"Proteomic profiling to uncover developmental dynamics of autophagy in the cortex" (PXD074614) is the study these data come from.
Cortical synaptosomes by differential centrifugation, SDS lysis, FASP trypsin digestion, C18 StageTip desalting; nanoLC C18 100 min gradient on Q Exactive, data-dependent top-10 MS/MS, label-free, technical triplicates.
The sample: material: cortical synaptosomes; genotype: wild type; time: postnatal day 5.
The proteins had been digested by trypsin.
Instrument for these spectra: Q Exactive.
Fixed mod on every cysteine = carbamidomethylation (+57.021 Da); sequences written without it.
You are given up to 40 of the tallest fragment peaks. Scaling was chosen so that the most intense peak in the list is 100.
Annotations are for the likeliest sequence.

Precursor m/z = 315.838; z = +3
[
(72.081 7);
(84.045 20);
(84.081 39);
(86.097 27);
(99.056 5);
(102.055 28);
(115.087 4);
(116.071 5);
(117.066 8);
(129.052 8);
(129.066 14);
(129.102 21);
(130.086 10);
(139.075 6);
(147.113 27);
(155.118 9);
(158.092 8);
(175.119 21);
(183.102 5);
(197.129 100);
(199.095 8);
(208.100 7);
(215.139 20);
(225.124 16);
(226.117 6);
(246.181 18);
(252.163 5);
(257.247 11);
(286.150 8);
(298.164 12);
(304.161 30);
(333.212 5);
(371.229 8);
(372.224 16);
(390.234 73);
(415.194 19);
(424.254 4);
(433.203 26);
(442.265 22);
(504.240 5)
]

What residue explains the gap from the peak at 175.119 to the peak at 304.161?
The gap amounts to 129.042; the matching residue is glutamate (E) at residue mass 129.043.

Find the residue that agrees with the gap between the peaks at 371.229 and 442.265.
That is a gap of 71.036, so it matches alanine (A) (residue mass 71.037).

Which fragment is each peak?
175.119 [y1] | 304.161 [y2] | 433.203 [y3] | 504.240 [y4] | 371.229 [b3] | 442.265 [b4] | 158.092 [y1-NH3] | 286.150 [y2-H2O] | 415.194 [y3-H2O] | 208.100 [y3-H2O 2+] | 424.254 [b4-H2O] | 84.045 [E-H2O immonium] | 84.081 [K-NH3 immonium] | 86.097 [L/I immonium] | 102.055 [E immonium]

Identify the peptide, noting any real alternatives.
KLEAAEER (99%)

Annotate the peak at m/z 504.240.
mz=504.240; ion=y4; description=the last 4 residues (AEER), charge 1+